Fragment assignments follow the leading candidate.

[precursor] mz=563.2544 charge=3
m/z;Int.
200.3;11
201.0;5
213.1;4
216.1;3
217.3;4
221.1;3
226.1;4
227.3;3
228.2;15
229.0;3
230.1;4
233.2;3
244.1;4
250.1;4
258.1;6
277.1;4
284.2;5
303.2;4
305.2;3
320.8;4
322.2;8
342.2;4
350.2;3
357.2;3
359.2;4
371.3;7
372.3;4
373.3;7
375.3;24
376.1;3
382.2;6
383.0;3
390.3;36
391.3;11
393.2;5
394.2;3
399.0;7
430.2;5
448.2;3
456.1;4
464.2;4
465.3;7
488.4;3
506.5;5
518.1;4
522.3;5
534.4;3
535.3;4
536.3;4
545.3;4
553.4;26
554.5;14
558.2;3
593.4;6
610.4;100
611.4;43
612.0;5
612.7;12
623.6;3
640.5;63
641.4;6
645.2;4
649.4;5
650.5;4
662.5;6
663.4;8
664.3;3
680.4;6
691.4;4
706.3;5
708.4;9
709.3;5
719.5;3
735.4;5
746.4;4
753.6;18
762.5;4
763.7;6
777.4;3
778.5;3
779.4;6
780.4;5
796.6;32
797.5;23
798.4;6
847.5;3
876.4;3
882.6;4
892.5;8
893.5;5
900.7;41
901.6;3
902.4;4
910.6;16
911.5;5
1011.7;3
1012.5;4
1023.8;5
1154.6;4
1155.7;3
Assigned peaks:
| m/z | ion |
|---|---|
| 303.2 | y2 |
| 390.3 | y3 |
| 553.4 | y4 |
| 610.4 | y5 |
| 796.6 | y6 |
| 1154.6 | y9 |
| 371.3 | b3 |
| 534.4 | b4 |
| 649.4 | b5 |
| 892.5 | b7 |
| 535.3 | y4-H2O |
| 593.4 | y5-NH3 |
| 391.3 | y3 isotope |
| 611.4 | y5 isotope |
| 893.5 | b7 isotope |
| 1155.7 | y9 isotope |
Top hit: IAWYDNEWGYSQR, probability 99%
Mods: none | Calculated mass: 1686.7427 Da | Precursor error: -0.8 ppm | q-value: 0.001 | Residues the ladder does not order: I1-W3, N6-E7, Q12-R13

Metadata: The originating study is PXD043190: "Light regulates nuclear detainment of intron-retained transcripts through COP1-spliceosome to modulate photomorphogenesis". The sample was sourced from Arabidopsis thaliana. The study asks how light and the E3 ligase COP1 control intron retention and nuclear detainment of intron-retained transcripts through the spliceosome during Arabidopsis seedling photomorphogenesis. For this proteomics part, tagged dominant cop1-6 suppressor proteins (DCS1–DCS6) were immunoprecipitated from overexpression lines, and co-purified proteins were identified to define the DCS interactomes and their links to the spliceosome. Recorded for this sample: genotype: DCS4 overexpression (Flag tag); treatment: immunoprecipitation bait DCS4 (Flag tag). Proteins were subjected to digestion with trypsin. Fragmentation by HCD; spectra measured on Orbitrap Fusion. Fragment tolerance: 0.5 m/z.